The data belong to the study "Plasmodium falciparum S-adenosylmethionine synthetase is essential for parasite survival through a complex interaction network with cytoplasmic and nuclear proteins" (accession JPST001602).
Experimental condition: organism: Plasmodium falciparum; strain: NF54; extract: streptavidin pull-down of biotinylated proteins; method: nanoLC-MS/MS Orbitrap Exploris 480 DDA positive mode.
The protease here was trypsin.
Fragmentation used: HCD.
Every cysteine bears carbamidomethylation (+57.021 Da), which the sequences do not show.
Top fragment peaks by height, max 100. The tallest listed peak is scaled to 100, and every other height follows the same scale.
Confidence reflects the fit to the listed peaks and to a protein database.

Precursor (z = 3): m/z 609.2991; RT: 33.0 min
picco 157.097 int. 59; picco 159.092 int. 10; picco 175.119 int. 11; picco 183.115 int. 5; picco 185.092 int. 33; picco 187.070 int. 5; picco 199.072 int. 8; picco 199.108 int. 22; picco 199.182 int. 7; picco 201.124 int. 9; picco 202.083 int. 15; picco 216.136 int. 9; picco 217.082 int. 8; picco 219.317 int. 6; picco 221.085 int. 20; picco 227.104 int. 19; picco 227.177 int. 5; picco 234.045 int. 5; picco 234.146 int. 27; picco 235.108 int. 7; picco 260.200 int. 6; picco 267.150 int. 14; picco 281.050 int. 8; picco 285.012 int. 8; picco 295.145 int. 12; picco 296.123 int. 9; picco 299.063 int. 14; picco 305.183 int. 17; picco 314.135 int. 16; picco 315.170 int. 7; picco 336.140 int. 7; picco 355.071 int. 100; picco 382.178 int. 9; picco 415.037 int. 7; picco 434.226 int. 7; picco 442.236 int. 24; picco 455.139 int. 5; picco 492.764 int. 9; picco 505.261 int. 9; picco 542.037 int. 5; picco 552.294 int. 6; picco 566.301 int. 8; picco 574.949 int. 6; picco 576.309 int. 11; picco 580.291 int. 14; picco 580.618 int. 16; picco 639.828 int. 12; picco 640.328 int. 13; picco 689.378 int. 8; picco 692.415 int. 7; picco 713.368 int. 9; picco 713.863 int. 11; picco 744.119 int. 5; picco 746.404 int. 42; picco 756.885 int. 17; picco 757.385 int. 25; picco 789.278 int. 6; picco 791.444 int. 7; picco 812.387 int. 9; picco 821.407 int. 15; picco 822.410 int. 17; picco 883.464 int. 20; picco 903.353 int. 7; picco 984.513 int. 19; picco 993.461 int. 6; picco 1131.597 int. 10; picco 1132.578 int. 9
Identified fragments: 234.146 -> y2 +SK | 305.183 -> y3 +A | 434.226 -> y4 +E | 505.261 -> y5 +A | 576.309 -> y6 +A | 689.378 -> y7 +L | 746.404 -> y8 +G | 883.464 -> y9 +H | 442.236 -> y9++ | 984.513 -> y10 +T | 492.764 -> y10++ | 1131.597 -> y11 +F | 566.301 -> y11++ | 639.828 -> y12++ +F | 713.368 -> y13++ +F | 756.885 -> y14++ +S | 821.407 -> y15++ +E | 580.291 -> y16+++ +P | 185.092 -> b2 +SP | 314.135 -> b3 +E | 216.136 -> y2-H2O | 812.387 -> y15-H2O++ | 296.123 -> b3-H2O | 157.097 -> a2 | 199.072 -> int(ES-H2O) | 199.108 -> int(PE-CO) | 217.082 -> int(ES) | 227.104 -> int(PE) | 235.108 -> int(SF) | 267.150 -> int(FF-CO) | 295.145 -> int(FF) | 382.178 -> int(SFF) | 640.328 -> y12++ iso1 | 757.385 -> y14++ iso1
Best hit: SPESFFFTHGLAAEASK
Confidence: 99%
Other possibilities: none found
Modified residues: none
Formula: C84H120N20O26
Theoretical neutral mass: 1824.8683 Da
Error: +3.9 ppm
Backbone bonds with an ion: 15 of 16
Neutral mass: 1824.875 Da